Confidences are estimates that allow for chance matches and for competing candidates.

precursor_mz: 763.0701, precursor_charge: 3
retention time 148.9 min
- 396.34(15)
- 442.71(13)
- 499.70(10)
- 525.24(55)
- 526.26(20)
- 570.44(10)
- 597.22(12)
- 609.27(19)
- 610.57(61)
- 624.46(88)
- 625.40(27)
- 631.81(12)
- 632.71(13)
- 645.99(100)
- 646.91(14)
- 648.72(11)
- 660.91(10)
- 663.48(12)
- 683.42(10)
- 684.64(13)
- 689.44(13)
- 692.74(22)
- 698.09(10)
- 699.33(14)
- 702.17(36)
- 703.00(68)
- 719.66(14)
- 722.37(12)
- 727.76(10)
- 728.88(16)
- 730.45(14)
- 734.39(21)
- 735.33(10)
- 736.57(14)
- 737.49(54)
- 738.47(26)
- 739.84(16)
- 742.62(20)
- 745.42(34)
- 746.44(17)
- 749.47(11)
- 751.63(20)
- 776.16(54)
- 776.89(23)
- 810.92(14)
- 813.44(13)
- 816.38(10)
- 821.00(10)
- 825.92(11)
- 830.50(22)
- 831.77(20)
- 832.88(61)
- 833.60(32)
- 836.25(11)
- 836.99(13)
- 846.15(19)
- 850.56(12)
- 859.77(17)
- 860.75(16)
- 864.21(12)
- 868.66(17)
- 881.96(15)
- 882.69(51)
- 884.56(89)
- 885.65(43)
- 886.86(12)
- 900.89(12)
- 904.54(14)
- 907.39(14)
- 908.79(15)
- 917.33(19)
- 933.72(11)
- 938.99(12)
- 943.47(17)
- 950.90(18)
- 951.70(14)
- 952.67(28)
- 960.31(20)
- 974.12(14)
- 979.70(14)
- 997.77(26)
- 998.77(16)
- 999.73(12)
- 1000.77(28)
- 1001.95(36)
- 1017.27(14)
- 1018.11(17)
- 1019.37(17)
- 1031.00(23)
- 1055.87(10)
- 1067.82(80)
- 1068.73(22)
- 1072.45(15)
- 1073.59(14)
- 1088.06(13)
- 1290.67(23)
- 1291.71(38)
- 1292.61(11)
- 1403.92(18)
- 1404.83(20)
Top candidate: INNLDEMNQFAIFLVEQLK[+8.0142]
How sure: 0.99
Could also be: none found
Chemical formula: C97[13C]6H163N23[15N]2O31S
Monoisotopic mass: 2286.1810 Da
Intensity explained: 39%
Species: Staphylococcus aureus
Order not fixed by the main ion series: I1-D5, N8-Q9, Q17-K19
Ion assignments: 396.34 = y3 | 525.24 = y4 | 526.26 = y4 isotope | 610.57 = b10^2 | 624.46 = y5 | 625.40 = y5 isotope | 645.99 = b11^2 | 699.33 = b6 | 702.17 = b12^2 | 737.49 = y6 | 738.47 = y6 isotope | 776.16 = b13^2 | 830.50 = b7 | 832.88 = b14^2 | 859.77 = y14^2 | 881.96 = b15^2 | 884.56 = y7 | 885.65 = y7 isotope | 979.70 = y8-18 | 997.77 = y8 | 998.77 = y8 isotope | 1072.45 = b9 | 1290.67 = b11

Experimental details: organism=Staphylococcus aureus subsp. aureus str. Newman. Digestion was done with trypsin. Fragmentation used: CID. Fragment masses are of low resolution, good to about 0.5 m/z.